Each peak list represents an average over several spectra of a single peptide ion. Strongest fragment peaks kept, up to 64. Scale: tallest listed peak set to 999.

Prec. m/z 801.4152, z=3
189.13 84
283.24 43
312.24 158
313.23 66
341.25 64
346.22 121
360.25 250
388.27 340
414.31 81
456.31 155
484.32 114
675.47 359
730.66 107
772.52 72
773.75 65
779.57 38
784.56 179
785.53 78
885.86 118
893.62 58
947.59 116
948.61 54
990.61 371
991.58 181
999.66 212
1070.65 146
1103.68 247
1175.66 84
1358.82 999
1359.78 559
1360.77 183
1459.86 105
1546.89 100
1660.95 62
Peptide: SSNVLIQNSTPSALVTDYSLHR (confidence 90%)
Formula: C103H168N30O36 | Monoisotopic mass: 2401.2238 Da | Bond coverage: 9 of 21
Explained peaks:
y2	312.24
a4	360.25
b4	388.27
b5-17	484.32
y5	675.47
y13^2	730.66
y8	990.61
y8 M+1	991.58
y9	1103.68
y12	1358.82
y12 M+1	1359.78
y13	1459.86
y14	1546.89
y15	1660.95

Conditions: The sample under study is from Zea mays. The experiment used HCD for fragmentation. Low-resolution MS/MS; allow 0.5 m/z on fragment masses.